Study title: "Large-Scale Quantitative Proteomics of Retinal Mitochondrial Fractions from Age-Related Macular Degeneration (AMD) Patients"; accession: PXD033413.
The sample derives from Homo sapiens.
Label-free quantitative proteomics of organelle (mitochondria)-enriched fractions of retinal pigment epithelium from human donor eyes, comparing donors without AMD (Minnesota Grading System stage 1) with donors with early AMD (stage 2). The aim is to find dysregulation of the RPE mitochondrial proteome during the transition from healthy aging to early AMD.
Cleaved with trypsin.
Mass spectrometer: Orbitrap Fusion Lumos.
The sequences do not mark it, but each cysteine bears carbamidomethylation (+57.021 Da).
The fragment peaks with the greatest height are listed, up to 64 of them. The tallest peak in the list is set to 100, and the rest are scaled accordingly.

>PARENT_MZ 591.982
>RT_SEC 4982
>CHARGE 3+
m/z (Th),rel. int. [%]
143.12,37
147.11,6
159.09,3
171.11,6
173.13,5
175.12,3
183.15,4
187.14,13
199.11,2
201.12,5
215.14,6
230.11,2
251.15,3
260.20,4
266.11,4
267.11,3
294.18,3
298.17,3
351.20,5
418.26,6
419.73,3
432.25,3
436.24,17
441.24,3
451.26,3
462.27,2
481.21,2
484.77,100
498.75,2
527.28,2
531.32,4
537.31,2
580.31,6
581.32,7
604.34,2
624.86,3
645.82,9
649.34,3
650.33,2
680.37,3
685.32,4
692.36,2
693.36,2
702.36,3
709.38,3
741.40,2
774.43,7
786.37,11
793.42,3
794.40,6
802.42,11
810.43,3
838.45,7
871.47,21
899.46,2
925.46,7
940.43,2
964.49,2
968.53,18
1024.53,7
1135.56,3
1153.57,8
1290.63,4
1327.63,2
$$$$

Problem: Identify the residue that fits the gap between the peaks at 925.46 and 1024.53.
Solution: Peak-to-peak difference 99.07; matches valine (V), residue mass 99.07.

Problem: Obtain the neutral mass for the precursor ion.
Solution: Take the m/z, subtract 1.00728, multiply what remains by 3, and you get 1772.924 Da.

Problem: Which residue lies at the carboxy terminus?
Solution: Lysine [K].

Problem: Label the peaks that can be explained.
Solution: 143.12: a2, 802.42: y14^2, 645.82: y11^2, 1153.57: y10, 925.46: y8, 1024.53: y9, 581.32: y5, 147.11: y1, 171.11: b2, 418.26: y4, 201.12: y4-17^2, 260.20: y2, 1290.63: y11, 702.36: y12^2, 451.26: SLLH internal, 810.43: y7, 709.38: y6, 1135.56: y10-18, 692.36: y6-17

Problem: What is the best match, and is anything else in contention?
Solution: GISLLHEVDTQYSALK (very strong, 99%)
Probably mixed in: TLPPGWVSLGR (2+, m/z 591.83): 175.12: y1, 215.14: b2, 432.25: y4, 531.32: y5, 774.43: y7, 871.47: y8, 968.53: y9